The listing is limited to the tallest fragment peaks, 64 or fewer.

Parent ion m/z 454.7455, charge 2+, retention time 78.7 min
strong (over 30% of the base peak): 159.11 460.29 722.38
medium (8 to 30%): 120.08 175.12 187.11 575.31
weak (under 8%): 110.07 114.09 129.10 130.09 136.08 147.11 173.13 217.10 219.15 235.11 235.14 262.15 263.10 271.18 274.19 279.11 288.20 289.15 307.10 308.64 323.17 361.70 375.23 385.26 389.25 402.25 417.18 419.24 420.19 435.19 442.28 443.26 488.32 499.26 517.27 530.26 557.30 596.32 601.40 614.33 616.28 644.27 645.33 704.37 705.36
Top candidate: SVFDATIR
Reliability: firm
Monoisotopic mass: 907.4763 Da; Explained intensity: 81%; Cleavages seen: 6 of 7; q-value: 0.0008; Organism: Enterocloster hominis; Observed mass: 907.476 Da
Marked peaks: y1 +R (175.12); y2 +I (288.20); y3 +T (389.25); y4 +A (460.29); y5 +D (575.31); y6 +F (722.38); y6++ (361.70); b2 +SV (187.11); y2-NH3 (271.18); y4-H2O (442.28); y4-NH3 (443.26); y5-H2O (557.30); y6-H2O (704.37); y6-NH3 (705.36); a2 (159.11); internal FD-CO (235.11); internal FD (263.10); internal FDAT (435.19); imm F (120.08)

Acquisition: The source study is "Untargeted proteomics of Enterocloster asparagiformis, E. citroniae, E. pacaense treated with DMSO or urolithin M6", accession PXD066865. The sample: material: cell lysate; treatment: vehicle (DMSO); time: 4 h. Enzyme used for proteolysis: trypsin. The mass spectrometer was Orbitrap Fusion.